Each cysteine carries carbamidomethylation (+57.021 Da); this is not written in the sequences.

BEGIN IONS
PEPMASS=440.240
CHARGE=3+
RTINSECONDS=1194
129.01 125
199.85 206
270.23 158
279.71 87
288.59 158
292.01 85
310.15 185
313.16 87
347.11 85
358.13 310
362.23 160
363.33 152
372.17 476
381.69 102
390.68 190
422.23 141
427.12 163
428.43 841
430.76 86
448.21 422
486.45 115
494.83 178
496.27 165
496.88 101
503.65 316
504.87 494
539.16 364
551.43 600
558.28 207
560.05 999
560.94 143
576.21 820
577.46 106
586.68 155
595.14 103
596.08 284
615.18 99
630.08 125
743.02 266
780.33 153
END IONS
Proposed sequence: AKLPEGFQTAEK
ID confidence: high, 99%
Other contenders: none
Backbone bonds with an ion: 8 of 11
Species: Trichococcus patagoniensis
Observed mass: 1317.698 Da
Order taken from the database: A1-K2, P4-E5, A10-E11
Matched peaks: 129.01 y1-H2O; 199.85 b2; 270.23 b5^2+; 288.59 y5^2+; 313.16 b3; 347.11 y3; 362.23 y6^2+; 372.17 b7^2+; 390.68 y7^2+; 427.12 b8-H2O^2+; 448.21 y4; 503.65 y9^2+; 539.16 b5; 560.05 y10^2+; 576.21 y5; 586.68 b11^2+; 596.08 b6; 780.33 y7

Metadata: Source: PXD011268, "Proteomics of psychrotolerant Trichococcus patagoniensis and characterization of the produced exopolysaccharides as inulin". The biological material was derived from Trichococcus patagoniensis. Conditions of this sample: strain: DSM 18806T; material: cells; treatment: growth at 30 °C; extract: French press lysate, in-gel tryptic digest; fraction: gel slice c. Proteolysis: trypsin. MS2 spectra: CID, acquired on LTQ Orbitrap. Expect fragment mass errors of up to 0.5 m/z.